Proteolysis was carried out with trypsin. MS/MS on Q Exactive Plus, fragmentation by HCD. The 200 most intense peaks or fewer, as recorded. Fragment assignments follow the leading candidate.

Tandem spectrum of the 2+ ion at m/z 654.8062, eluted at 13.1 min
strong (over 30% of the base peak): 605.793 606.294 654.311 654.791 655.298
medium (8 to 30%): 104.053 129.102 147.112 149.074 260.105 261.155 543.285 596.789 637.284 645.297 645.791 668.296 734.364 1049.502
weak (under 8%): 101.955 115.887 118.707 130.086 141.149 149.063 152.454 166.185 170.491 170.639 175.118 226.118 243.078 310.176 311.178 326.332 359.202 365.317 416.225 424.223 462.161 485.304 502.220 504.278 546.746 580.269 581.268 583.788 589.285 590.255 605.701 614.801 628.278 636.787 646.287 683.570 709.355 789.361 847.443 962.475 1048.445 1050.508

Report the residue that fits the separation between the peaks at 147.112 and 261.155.
The two peaks differ by 114.043; this matches asparagine (N), residue mass 114.043.

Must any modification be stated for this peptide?
Negative.

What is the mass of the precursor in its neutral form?
1307.598 Da, calculated as (m/z − 1.00728) × 2.

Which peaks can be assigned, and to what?
147.11 -> y1 +K; 261.16 -> y2 +N; 504.28 -> y4 +KD; 734.36 -> y6 +TE; 847.44 -> y7 +I; 424.22 -> y7^2; 962.48 -> y8 +D; 1049.50 -> y9 +S; 589.29 -> y10^2 +Q; 260.11 -> b2 +MQ; 462.16 -> b4 +SD; 1048.45 -> b9; 129.10 -> y1-H2O; 130.09 -> y1-NH3; 243.08 -> b2-NH3; 645.79 -> parent-H2O^2; 104.05 -> immonium M; 646.29 -> parent-H2O^2 isotope; 1050.51 -> y9 isotope

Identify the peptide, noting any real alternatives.
MQSDITEKDNK
Est. probability: 99%